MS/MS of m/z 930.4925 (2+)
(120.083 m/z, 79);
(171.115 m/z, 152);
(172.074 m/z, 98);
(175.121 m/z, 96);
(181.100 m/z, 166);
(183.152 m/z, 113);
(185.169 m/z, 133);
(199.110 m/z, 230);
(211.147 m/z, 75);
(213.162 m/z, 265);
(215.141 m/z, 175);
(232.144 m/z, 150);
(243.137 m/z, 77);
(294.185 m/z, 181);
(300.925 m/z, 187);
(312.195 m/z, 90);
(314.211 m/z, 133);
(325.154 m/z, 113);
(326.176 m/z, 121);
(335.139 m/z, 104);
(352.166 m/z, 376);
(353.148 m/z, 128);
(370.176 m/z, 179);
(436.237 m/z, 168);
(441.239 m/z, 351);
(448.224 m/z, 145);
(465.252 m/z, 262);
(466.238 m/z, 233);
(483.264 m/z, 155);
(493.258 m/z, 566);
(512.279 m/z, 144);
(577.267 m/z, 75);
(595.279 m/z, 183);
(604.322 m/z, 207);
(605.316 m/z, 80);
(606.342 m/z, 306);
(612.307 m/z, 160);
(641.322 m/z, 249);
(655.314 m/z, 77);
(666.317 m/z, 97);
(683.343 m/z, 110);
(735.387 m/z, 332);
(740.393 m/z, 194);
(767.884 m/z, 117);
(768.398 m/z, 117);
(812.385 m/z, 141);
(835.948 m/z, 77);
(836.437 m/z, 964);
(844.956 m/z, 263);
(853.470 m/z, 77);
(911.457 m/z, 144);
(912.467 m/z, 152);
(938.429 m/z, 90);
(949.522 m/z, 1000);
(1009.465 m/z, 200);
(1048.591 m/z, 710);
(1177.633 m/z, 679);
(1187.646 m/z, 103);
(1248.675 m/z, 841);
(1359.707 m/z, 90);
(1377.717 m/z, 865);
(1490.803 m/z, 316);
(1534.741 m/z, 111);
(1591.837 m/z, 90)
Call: GNPTLEAEVITELGGFGR
Reliability: 0.99
Modifications: none | Elemental formula: C81H130N22O28 | Calculated mass: 1858.9425 Da | Precursor mass error: +15.0 ppm | Share of listed intensity explained: 84% | Cleavages seen: 14 of 17 | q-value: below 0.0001 | Measured neutral mass: 1858.970 Da | Order taken from the database: G1-N2, P3-T4, G15-F16
Ion assignments: immonium F = 120.083; internal-LG = 171.115; b2 = 172.074; y1 = 175.121; internal-PT-18 = 181.100; internal-VI-28 = 185.169; internal-PT = 199.110; internal-VI = 213.162; internal-TL = 215.141; y2 = 232.144; internal-LE = 243.137; internal-PTL-18 = 294.185; internal-PTL = 312.195; internal-VIT = 314.211; b4-18 = 352.166; b4-17 = 353.148; b4 = 370.176; y4 = 436.237; internal-PTLE = 441.239; b5-18 = 465.252; b5-17 = 466.238; b5 = 483.264; y5 = 493.258; internal-PTLEA = 512.279; b6-17 = 595.279; y6 = 606.342; b6 = 612.307; internal-PTLEAE = 641.322; b7-17 = 666.317; b7 = 683.343; y7 = 735.387; b8 = 812.385; y16-18(2+) = 835.948; y8 = 836.437; y16(2+) = 844.956; b9 = 911.457; b9+i = 912.467; y9 = 949.522; y10 = 1048.591; y11 = 1177.633; y12 = 1248.675; y13-18 = 1359.707; y13 = 1377.717; y14 = 1490.803

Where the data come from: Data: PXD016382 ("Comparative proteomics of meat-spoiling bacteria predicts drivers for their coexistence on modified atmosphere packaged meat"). Sample details: material: bacterial cells; medium: meat simulation medium; time: exponential growth phase. The proteins had been digested by trypsin. Tandem mass spectra were obtained on Q Exactive HF-X by means of HCD fragmentation.